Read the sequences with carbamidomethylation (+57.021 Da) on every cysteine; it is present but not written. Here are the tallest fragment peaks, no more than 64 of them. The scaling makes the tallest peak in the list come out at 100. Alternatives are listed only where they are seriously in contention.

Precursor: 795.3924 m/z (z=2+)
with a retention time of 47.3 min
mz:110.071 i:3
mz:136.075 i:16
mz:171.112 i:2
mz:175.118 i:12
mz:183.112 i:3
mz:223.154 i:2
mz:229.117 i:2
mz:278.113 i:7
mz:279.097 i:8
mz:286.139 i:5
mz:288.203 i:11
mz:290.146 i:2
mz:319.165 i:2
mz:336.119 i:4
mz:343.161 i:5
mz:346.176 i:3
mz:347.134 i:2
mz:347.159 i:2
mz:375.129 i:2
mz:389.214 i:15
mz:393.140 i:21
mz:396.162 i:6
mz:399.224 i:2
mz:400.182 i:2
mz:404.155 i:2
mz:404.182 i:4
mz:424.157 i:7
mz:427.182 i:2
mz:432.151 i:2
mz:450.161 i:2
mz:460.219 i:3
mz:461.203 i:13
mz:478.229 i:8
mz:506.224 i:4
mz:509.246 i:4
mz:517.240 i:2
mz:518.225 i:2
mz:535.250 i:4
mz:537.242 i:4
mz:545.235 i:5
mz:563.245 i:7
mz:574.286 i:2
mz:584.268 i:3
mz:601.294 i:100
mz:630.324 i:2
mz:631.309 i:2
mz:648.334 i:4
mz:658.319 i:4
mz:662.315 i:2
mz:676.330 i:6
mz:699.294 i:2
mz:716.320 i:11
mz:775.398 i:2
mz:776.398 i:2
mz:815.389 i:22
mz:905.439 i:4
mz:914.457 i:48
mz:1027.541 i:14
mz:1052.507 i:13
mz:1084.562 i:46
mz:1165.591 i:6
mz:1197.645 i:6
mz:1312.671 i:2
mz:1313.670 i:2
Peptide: GGYDLGIVVDPDVDR
Estimated confidence: weak, 50%
Close rivals: GGYDIGIVVDPDVDR (weak, 50%)
Mass alone cannot separate the I and L versions.
Precursor neutral mass: 1588.770 Da
Matched peaks, assuming the first: 175.12 [y1 +R], 290.15 [y2 +D], 389.21 [y3 +V], 601.29 [y5 +PD], 716.32 [y6 +D], 815.39 [y7 +V], 914.46 [y8 +V], 1027.54 [y9 +I], 1084.56 [y10 +G], 1197.65 [y11 +L], 1312.67 [y12 +D], 278.11 [b3 +GGY], 393.14 [b4 +D], 506.22 [b5 +L], 563.25 [b6 +G], 676.33 [b7 +I], 775.40 [b8 +V], 584.27 [y5-17], 699.29 [y6-17], 375.13 [b4-18], 545.24 [b6-18], 658.32 [b7-18], 478.23 [a5], 535.25 [a6], 648.33 [a7], 171.11 [int. LG], 229.12 [int. DL], 279.10 [int. YD], 286.14 [int. DLG], 336.12 [int. GYD], 399.22 [int. DLGI], 427.18 [int. VDPD], 136.08 [immonium Y], 1313.67 [y12 13C]
Likely also present: GNDHIFELMEDLR/2 at m/z 794.87, with 288.20 [y2], 424.16 [b4], 537.24 [b5], 776.40 [y6], 905.44 [y7], 1052.51 [y8], 1165.59 [y9]

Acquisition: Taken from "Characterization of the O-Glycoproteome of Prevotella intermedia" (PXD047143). The sample was sourced from Prevotella intermedia ATCC 25611 = DSM 20706. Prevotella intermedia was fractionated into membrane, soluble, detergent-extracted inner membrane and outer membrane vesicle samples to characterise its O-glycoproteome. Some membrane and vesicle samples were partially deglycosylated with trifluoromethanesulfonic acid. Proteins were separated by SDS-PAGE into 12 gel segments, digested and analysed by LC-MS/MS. Experimental condition: strain: ATCC 25611. Protease for the digest: trypsin. Tandem mass spectra were obtained on Orbitrap Fusion Lumos.